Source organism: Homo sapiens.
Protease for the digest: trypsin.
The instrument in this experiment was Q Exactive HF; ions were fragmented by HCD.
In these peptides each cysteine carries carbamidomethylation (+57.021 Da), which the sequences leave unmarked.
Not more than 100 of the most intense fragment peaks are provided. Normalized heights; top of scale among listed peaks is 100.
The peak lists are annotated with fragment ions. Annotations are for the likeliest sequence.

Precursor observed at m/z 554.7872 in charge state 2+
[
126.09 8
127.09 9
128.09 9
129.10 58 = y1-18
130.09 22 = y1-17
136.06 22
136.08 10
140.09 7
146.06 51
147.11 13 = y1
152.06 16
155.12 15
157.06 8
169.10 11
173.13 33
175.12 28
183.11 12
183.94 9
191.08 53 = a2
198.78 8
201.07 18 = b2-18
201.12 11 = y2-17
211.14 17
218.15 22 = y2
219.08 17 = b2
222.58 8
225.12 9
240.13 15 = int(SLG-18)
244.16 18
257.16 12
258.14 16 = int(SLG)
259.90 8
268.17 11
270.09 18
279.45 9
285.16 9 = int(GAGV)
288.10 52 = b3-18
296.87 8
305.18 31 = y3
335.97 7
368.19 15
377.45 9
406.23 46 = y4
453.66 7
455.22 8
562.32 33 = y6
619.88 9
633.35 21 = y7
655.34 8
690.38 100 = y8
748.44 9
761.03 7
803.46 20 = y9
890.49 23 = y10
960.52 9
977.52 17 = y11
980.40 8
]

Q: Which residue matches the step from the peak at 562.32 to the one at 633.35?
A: That is a gap of 71.03, so it matches alanine (A) (residue mass 71.04).

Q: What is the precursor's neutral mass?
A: It comes to 1107.560 Da, via (m/z − 1.00728) × 2.

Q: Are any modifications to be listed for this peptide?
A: Modifications to report: none.

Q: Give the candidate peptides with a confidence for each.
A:
#1 MSSLGAGVTSAK | 99%